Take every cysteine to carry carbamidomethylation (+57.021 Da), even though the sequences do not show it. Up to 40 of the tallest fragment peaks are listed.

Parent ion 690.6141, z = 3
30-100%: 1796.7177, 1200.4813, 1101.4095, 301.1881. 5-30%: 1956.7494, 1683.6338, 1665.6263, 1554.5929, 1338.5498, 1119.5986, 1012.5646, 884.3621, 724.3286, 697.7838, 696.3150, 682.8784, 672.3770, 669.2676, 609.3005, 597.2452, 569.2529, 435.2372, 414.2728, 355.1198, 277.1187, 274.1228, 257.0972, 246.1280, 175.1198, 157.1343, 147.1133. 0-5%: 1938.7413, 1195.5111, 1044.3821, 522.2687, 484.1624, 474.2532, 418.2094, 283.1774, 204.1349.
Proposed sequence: LCLECGHVGCCDSSPYR
How sure: near certain, 99%
Modified residues: only the fixed ones
Elemental formula: C82H128N26O29S4
Theoretical neutral mass: 2068.8223 Da
Mass error: -0.9 ppm
Explained intensity: 61%
Source protein: Zn-finger protein (SRIMR7_13240, A0ABY3Z3R7)
Order taken from the database: P15-Y16
Fragment ions:
1101.4095,y9
1796.7177,y15
1200.4813,y10
274.1228,b2
1554.5929,y13
609.3005,y5
246.1280,a2
1683.6338,y14
1956.7494,y16
1665.6263,y14-H2O
175.1198,y1
884.3621,y7
435.2372,y3
355.1198,internal CGH
724.3286,y6
669.2676,y11++
697.7838,y12++
522.2687,y4
1938.7413,y16-H2O
1044.3821,y8
418.2094,y3-NH3
484.1624,internal ECGH

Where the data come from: Sample source (organism): Streptomyces rimosus subsp. rimosus. enzyme=trypsin. Instrument | Q Exactive HF. These are deconvoluted peaks, so an ion of higher charge, the precursor included, can appear at its 1+ m/z.